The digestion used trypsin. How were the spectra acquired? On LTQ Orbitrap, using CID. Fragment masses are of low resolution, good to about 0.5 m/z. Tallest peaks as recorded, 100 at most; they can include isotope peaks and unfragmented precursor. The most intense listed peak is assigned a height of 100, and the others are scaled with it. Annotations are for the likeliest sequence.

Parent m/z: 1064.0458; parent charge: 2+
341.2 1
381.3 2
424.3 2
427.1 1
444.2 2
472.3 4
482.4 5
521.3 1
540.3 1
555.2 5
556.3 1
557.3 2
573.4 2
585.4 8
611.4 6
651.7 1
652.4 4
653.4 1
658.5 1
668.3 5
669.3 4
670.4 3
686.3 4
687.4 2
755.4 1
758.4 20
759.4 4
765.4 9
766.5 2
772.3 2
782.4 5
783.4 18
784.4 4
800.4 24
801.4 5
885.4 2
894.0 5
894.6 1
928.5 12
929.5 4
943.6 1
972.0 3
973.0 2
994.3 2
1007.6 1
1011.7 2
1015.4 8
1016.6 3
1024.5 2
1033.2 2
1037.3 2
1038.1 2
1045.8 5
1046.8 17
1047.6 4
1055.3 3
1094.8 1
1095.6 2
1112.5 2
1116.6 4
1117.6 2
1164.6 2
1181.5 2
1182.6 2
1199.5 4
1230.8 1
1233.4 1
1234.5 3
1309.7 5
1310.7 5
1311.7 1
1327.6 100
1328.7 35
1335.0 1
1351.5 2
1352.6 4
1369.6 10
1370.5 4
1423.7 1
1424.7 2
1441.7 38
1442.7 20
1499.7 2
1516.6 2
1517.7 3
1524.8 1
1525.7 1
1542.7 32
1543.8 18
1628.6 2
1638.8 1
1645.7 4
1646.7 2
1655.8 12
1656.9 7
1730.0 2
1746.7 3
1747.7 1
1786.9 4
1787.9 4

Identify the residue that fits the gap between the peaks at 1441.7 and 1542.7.
Observed difference: 101.0. Matching residue: threonine (T). Residue mass: 101.0.

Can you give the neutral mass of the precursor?
2126.077 Da, where the mass equals 2 times (m/z − 1.00728).

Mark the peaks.
381.3 [y3]; 482.4 [y4]; 611.4 [y5]; 758.4 [y6]; 928.5 [y8]; 1015.4 [y9]; 1116.6 [y10]; 1327.6 [y12]; 1441.7 [y13]; 1542.7 [y14]; 1655.8 [y15]; 1786.9 [y16]; 894.0 [y16++]; 972.0 [y18++]; 472.3 [b5]; 585.4 [b6]; 686.3 [b7]; 800.4 [b8]; 1199.5 [b12]; 1369.6 [b14]; 1746.7 [b17]; 1309.7 [y12-H2O]; 668.3 [b7-H2O]; 782.4 [b8-H2O]; 783.4 [b8-NH3]; 1095.6 [b11-NH3]; 1352.6 [b14-NH3]; 557.3 [a6]; 687.4 [b7 isotope]; 759.4 [y6 isotope]; 784.4 [b8-NH3 isotope]; 801.4 [b8 isotope]; 929.5 [y8 isotope]; 1016.6 [y9 isotope]; 1117.6 [y10 isotope]; 1310.7 [y12-H2O isotope]; 1328.7 [y12 isotope]; 1370.5 [b14 isotope]; 1442.7 [y13 isotope]; 1543.8 [y14 isotope]; 1656.9 [y15 isotope]; 1747.7 [b17 isotope]; 1787.9 [y16 isotope]

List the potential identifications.
1. IAGVMITNPNTSGIFETSFK (near certain, 99%)

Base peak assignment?
The peak at m/z 1327.6 comes from y12, that is, the last 12 residues (PNTSGIFETSFK), charge 1+.

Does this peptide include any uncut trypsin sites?
None were missed.